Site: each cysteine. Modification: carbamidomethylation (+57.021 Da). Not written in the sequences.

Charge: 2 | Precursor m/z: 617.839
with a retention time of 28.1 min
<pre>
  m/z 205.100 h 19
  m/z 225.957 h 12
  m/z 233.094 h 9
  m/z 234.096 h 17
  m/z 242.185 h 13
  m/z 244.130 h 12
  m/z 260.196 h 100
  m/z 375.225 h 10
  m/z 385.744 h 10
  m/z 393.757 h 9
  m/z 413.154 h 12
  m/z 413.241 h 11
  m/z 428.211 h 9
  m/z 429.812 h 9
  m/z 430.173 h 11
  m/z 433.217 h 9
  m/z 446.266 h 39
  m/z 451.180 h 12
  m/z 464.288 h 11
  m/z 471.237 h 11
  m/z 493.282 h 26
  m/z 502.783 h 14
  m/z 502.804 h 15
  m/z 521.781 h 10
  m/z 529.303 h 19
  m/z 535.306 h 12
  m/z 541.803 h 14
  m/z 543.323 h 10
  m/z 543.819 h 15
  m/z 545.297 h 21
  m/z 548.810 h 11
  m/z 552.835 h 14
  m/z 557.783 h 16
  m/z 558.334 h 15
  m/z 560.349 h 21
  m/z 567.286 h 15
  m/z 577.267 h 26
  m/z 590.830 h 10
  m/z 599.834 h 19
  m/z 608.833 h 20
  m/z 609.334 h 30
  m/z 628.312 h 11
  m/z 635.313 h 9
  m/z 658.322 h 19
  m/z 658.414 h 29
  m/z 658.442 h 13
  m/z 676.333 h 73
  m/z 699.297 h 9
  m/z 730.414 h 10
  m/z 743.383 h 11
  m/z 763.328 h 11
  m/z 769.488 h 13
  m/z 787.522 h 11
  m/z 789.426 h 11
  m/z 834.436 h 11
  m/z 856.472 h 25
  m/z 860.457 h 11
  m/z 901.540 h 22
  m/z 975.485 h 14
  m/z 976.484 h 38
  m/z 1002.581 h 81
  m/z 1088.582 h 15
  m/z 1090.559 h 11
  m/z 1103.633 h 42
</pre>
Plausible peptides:
- MTTDKVLADLK (99%)
PTMs: none; Matched intensity: 56%; Bond coverage: 10 of 10; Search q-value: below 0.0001; Neutral mass: 1233.663 Da
Marked peaks: 205.100 [a2] | 233.094 [b2] | 242.185 [y2-H2O] | 244.130 [DK internal] | 260.196 [y2] | 375.225 [y3] | 393.757 [y7^2+] | 413.241 [LADL internal] | 446.266 [y4] | 493.282 [y9-NH3^2+] | 543.323 [y10-H2O^2+] | 577.267 [b5] | 608.833 [precursor-H2O^2+] | 609.334 [precursor-NH3^2+] | 658.322 [b6-H2O] | 658.414 [y6] | 676.333 [b6] | 769.488 [y7-NH3] | 789.426 [b7] | 860.457 [b8] | 901.540 [y8] | 975.485 [b9] | 1002.581 [y9] | 1088.582 [b10] | 1103.633 [y10]

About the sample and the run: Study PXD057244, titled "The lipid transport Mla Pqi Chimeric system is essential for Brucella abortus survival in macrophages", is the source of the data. The sample was sourced from Brucella abortus. The sample: material: cell lysate; extract: Strep-tag affinity pull-down of MpcA (MagStrep XT beads). The digestion used trypsin. Spectra were acquired on timsTOF Pro.